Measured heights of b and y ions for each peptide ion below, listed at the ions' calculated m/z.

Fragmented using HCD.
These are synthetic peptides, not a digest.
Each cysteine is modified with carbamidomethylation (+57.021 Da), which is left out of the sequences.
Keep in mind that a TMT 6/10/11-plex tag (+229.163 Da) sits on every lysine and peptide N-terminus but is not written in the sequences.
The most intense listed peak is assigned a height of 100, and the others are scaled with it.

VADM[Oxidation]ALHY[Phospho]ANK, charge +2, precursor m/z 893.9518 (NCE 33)
1458.665:8 y10
1411.628:4 b10
1387.628:3 y9
1272.601:15 y8
1226.548:6 b8
1125.566:11 y7
1054.528:16 y6
983.518:12 b7
941.444:37 y5
846.459:26 b6
804.385:29 y4
733.375:15 b5
729.836:14 y10(2+)
694.318:4 y9(2+)
662.338:11 b4
636.804:5 y8(2+)
613.778:2 b8(2+)
563.286:3 y7(2+)
561.356:27 y3
527.768:3 y6(2+)
515.303:100 b3
492.263:2 b7(2+)
490.319:19 y2
471.226:2 y5(2+)
400.276:20 b2
376.276:38 y1
329.239:41 b1

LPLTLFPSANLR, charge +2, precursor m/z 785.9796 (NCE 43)
1228.705:33 y11
1131.652:4 y10
1018.568:8 y9
917.520:6 y8
914.591:5 b6
804.436:10 y7
767.523:11 b5
657.368:23 y6
654.439:14 b4
560.315:3 y5
553.391:7 b3
473.283:4 y4
459.264:2 y8(2+)
440.307:7 b2
402.246:4 y3
343.254:100 b1
329.188:1 y6(2+)
288.203:9 y2
175.119:38 y1

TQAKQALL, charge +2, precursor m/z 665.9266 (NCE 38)
1015.630:4 b5
1000.635:8 y7
887.571:2 b4
872.577:7 y6
801.540:8 y5
600.379:52 b7(2+)
543.837:100 b6(2+)
508.319:64 b5(2+)
459.276:19 b2
444.282:24 y4
331.218:23 b1
245.186:2 y2

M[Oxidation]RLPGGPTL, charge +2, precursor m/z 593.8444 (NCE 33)
857.486:10 b6
810.483:23 y8
654.382:14 y7
646.391:17 b3
541.298:100 y6
533.307:20 b2
528.297:48 b8(2+)
477.773:14 b7(2+)
429.247:17 b6(2+)
400.736:9 b5(2+)
387.224:16 y4
377.206:8 b1
330.202:58 y3
233.150:10 y2
132.102:8 y1

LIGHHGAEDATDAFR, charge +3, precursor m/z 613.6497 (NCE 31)
1189.523:2 y11
1052.464:84 y10
995.443:24 y9
924.406:21 y8
832.915:4 b14(2+)
795.363:21 y7
759.381:12 b13(2+)
723.862:22 b12(2+)
680.336:26 y6
650.419:100 b4
615.825:11 b10(2+)
609.299:10 y5
595.265:98 y11(2+)
580.307:31 b9(2+)
522.793:15 b8(2+)
513.360:26 b3
508.251:3 y4
458.272:19 b7(2+)
456.338:8 b2
422.753:48 b6(2+)
394.242:31 b5(2+)
393.224:33 y3
343.254:9 b1
325.713:2 b4(2+)
175.119:18 y1

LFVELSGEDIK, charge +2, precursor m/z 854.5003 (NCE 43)
1365.746:4 y10
1332.725:1 b10
1219.641:12 b9
1218.678:5 y9
1119.609:6 y8
1104.614:3 b8
990.567:8 y7
975.571:2 b7
918.550:6 b6
877.483:16 y6
831.518:14 b5
790.451:12 y5
733.429:3 y4
718.434:55 b4
604.387:13 y3
589.391:37 b3
490.323:89 b2
489.360:72 y2
376.276:56 y1
343.254:100 b1

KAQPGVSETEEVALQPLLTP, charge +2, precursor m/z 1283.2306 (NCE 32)
1898.063:2 b14
1784.979:3 b13
1713.942:2 b12
1614.874:2 b11
1485.831:2 b10
1356.789:1 b9
1255.741:2 b8
1175.175:2 b18(2+)
1126.698:2 b7
1118.633:5 b17(2+)
1062.091:1 b16(2+)
1039.666:5 b6
1013.565:52 b15(2+)
949.535:41 b14(2+)
892.993:100 b13(2+)
857.475:62 b12(2+)
807.941:52 b11(2+)
786.524:19 b3
743.419:10 b10(2+)
668.398:2 y6
658.465:3 b2
587.428:4 b1
540.339:10 y5
217.118:2 y2
116.071:2 y1

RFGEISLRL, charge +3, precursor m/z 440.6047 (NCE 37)
934.536:6 y8
919.520:7 b6
832.488:2 b5
787.467:7 y7
730.446:6 y6
719.404:4 b4
601.403:26 y5
516.806:16 b7(2+)
488.319:100 y4
460.264:58 b6(2+)
416.748:12 b5(2+)
401.287:10 y3
386.271:6 b1
360.206:40 b4(2+)
301.205:8 y5(2+)
295.684:3 b3(2+)
288.203:12 y2
244.663:4 y4(2+)
193.639:14 b1(2+)
132.102:8 y1

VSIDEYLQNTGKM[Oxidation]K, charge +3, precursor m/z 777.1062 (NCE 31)
1049.572:33 b7
1001.040:67 y13(2+)
936.488:67 b6
843.468:33 y10(2+)
773.424:67 b5
644.382:100 b4
416.271:33 b2
376.276:33 y1
329.239:100 b1

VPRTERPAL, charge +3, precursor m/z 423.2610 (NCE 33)
686.383:35 y6
585.336:30 y5
484.796:15 b6(2+)
470.272:43 y8(2+)
456.293:22 y4
406.745:48 b5(2+)
343.695:2 y6(2+)
342.224:8 b4(2+)
329.239:100 b1
300.192:22 y3
291.700:45 b3(2+)
203.139:5 y2
132.102:40 y1

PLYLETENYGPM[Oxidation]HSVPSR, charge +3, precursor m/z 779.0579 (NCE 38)
1409.715:7 b10
1352.694:4 b9
1189.630:28 b8
1075.587:25 b7
983.473:11 y9
946.545:23 b6
926.451:8 y8
845.497:74 b5
716.454:69 b4
682.363:56 y6
630.793:3 y11(2+)
603.370:100 b3
573.772:6 y10(2+)
545.304:78 y5
492.240:15 y9(2+)
463.729:15 y8(2+)
458.272:28 y4
440.307:53 b2
415.203:3 y7(2+)
359.204:96 y3
341.685:24 y6(2+)
327.223:3 b1
262.151:5 y2
175.119:36 y1

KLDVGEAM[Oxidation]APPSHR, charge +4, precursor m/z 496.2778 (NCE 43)
1100.672:2 b6
815.539:2 b3
664.353:7 y6
659.876:4 b8(2+)
593.315:35 y5
586.358:52 b7(2+)
550.839:100 b6(2+)
496.263:47 y4
486.318:32 b5(2+)
457.807:11 b4(2+)
408.273:52 b3(2+)
399.210:6 y3
350.760:3 b2(2+)
312.178:3 y2
297.161:8 y5(2+)
294.218:2 b1(2+)
248.635:5 y4(2+)
175.119:18 y1